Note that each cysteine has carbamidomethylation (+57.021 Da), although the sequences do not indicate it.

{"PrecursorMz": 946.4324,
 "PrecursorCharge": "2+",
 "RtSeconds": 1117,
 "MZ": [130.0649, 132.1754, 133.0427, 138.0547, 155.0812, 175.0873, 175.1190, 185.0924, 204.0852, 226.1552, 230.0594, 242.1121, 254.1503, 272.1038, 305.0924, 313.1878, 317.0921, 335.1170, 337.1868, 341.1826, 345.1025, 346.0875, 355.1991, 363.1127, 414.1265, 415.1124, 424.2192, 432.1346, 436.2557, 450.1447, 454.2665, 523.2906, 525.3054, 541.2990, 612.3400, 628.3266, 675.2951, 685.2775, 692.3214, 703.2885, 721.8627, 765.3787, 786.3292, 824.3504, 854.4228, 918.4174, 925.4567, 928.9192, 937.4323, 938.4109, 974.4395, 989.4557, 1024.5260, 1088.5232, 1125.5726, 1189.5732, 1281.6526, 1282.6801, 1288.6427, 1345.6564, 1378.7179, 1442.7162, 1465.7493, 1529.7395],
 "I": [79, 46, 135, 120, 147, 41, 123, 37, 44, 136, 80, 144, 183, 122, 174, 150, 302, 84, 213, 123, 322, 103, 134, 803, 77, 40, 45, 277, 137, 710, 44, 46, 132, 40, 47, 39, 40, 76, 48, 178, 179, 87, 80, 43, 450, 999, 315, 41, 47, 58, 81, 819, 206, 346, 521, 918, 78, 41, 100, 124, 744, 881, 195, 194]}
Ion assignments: 175.1190 = y1 +R, 692.3214 = y5, 918.4174 = y7 +PE, 989.4557 = y8 +A, 1088.5232 = y9 +V, 1189.5732 = y10 +T, 1288.6427 = y11 +V, 1345.6564 = y12 +G, 1442.7162 = y13 +P, 721.8627 = y13²⁺, 1529.7395 = y14 +S, 765.3787 = y14²⁺, 363.1127 = b2 +CW(+15.99), 450.1447 = b3 +S, 703.2885 = b6 +PGV, 974.4395 = b9 +TVA, 628.3266 = y5-CH4SO, 675.2951 = y5-NH3, 854.4228 = y7-CH4SO, 925.4567 = y8-CH4SO, 1024.5260 = y9-CH4SO, 1125.5726 = y10-CH4SO, 1378.7179 = y13-CH4SO, 1465.7493 = y14-CH4SO, 345.1025 = b2-H2O, 432.1346 = b3-H2O, 685.2775 = b6-H2O, 786.3292 = b7-H2O, 133.0427 = a1, 335.1170 = a2, 937.4323 = precursor-H2O²⁺, 155.0812 = int. PG, 185.0924 = int. SP, 242.1121 = int. SPG, 254.1503 = int. PGV, 341.1826 = int. SPGV, 355.1991 = int. PGVT, 454.2665 = int. PGVTV, 525.3054 = int. PGVTVA
Shortlist:
* CW(+15.99)SPGVTVAPEM(+15.99)CPIR - likely, 80%
* CW(+15.99)SPGVTVAPEMCP(+15.99)IR - long shot, 10%
From protein: Fibrillin-1 (FBN1, P35555)
Residues: 365-380
Taxon: Homo sapiens

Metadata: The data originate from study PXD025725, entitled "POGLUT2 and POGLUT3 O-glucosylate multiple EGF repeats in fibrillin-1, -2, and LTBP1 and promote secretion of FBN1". Sample from Homo sapiens. The study maps O-glucosylation of EGF repeats on fibrillin-1, fibrillin-2 and LTBP1 by the O-glucosyltransferases POGLUT2 and POGLUT3. Endogenous FBN1 immunoprecipitated from primary dermal fibroblast medium and recombinant protein fragments expressed in wild-type or POGLUT2/3 double-knockout HEK293T cells were digested and analysed by LC-MS/MS to find and quantify modified peptides. The proteins underwent trypsin digestion. Instrument and fragmentation method: Q Exactive, HCD.